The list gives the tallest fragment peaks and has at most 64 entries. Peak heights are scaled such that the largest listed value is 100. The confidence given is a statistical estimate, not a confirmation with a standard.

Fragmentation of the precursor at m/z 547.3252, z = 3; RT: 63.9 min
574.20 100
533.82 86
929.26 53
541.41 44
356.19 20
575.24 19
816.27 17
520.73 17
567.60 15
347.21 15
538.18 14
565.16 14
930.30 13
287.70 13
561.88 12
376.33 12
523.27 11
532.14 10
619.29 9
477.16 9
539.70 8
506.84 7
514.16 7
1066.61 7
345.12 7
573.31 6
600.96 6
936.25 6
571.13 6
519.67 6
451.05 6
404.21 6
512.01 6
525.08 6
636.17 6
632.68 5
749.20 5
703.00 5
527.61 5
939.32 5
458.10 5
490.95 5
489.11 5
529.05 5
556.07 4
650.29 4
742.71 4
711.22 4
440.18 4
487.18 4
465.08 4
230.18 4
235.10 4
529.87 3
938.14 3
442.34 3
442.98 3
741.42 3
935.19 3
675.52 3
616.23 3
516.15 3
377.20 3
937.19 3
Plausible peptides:
1) [+229.1629]-FYYLIHPTK[+229.1629] - 99%
Modifications: a TMT 6/10/11-plex tag on the N-terminus and a TMT 6/10/11-plex tag on K9
Formula: C76[13C]8H124N14[15N]2O17
Theoretical neutral mass: 1638.9539 Da
Error: -0.1 ppm
Intensity explained: 58%
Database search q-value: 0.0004
Species: Mus musculus
Residues the ladder does not order: F1-L4
Assigned peaks:
ion	m/z
y3++	287.70
y4-H2O++	347.21
y4++	356.19
y1	376.33
y2	477.16
b6++	533.82
precursor-H2O+++	541.41
y3	574.20
y3 isotope	575.24
y4	711.22
b4	816.27
b5	929.26
b5 isotope	930.30
b6	1066.61

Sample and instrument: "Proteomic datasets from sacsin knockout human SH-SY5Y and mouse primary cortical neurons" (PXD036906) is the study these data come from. The sample is from Mus musculus. Digestion: trypsin. Precursor fragmentation: CID. Fragment m/z values are accurate only to about 0.5.